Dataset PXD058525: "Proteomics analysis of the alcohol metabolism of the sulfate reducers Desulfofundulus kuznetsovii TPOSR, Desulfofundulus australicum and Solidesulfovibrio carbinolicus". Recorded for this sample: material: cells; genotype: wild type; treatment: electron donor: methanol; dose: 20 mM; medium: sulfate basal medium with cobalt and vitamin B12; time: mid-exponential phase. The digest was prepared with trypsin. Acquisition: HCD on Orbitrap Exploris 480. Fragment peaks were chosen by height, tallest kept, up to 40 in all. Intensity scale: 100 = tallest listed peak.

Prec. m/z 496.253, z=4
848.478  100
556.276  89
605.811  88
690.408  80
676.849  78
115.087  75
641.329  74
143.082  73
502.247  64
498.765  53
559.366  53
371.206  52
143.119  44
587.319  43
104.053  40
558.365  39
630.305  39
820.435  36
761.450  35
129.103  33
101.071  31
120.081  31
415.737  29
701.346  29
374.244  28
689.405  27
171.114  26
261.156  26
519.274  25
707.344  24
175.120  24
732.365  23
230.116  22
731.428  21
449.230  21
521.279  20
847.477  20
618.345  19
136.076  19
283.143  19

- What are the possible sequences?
  RDVMQAAVDVWHNERR [high]

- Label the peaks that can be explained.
  m/z 175.12: y1+
m/z 449.23: y6++
m/z 498.77: y7++
m/z 556.28: y8++
m/z 605.81: y9++
m/z 641.33: y10++
m/z 676.85: y11++
m/z 371.21: b3+
m/z 502.25: b4+
m/z 630.31: b5+
m/z 701.35: b6+
m/z 732.37: y12-NH3++
m/z 143.12: int. AV-CO
m/z 171.11: int. AV
m/z 101.07: immonium Q
m/z 104.05: immonium M
Probably co-isolated: AASAMAILGGK/2 at m/z 495.28, with b2+ 143.08, b3+ 230.12, y3+ 261.16, y4+ 374.24, y6+ 558.37, y7+ 689.41, y9+ 847.48